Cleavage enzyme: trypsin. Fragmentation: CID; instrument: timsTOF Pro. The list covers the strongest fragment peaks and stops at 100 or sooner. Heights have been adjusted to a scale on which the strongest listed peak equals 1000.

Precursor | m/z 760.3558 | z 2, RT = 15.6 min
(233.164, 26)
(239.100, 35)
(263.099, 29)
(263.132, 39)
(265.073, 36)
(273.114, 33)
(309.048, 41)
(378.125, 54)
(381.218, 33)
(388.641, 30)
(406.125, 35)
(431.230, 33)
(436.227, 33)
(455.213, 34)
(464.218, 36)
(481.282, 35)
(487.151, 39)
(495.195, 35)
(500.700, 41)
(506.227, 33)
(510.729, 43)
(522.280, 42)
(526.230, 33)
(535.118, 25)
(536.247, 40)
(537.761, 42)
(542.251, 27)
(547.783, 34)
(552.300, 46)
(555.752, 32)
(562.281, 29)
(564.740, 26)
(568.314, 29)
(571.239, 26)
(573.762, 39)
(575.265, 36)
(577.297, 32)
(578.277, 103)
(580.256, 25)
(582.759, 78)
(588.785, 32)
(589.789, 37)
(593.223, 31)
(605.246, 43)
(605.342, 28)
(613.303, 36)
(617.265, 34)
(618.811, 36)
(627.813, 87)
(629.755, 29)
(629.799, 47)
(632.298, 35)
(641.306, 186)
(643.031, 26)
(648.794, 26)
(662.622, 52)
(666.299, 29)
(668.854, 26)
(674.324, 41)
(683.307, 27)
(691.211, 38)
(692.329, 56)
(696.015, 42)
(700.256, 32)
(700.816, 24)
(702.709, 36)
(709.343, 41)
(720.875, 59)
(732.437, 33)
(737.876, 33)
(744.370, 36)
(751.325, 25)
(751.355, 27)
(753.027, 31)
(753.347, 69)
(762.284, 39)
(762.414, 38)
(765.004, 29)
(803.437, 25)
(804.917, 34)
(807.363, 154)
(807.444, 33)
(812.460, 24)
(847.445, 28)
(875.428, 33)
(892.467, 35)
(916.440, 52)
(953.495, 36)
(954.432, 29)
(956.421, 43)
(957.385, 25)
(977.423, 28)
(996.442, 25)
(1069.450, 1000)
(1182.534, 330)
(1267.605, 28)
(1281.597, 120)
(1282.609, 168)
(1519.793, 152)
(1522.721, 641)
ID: GREYSVDFDIVYG
Est. probability: 0.99
Other candidates: nothing close
Molecular formula: C69H98N16O23
Calculated mass: 1518.6991 Da
Precursor mass error: -1.3 ppm
Neutral mass: 1518.697 Da
Order not shown by the fragments: G1-Y4, S5-V6, Y12-G13
Assignments:
ion	m/z
y2+	239.100
internal DFD	378.125
b4+	506.227
b9-H2O++	526.230
b10-H2O++	582.759
b11-H2O++	632.298
b11++	641.306
b6-H2O+	674.324
b6+	692.329
parent-H2O++	751.355
b7+	807.363
b8+	954.432
y9-H2O+	996.442
b9+	1069.450
b10+	1182.534
b11+	1281.597
b11+ isotope	1282.609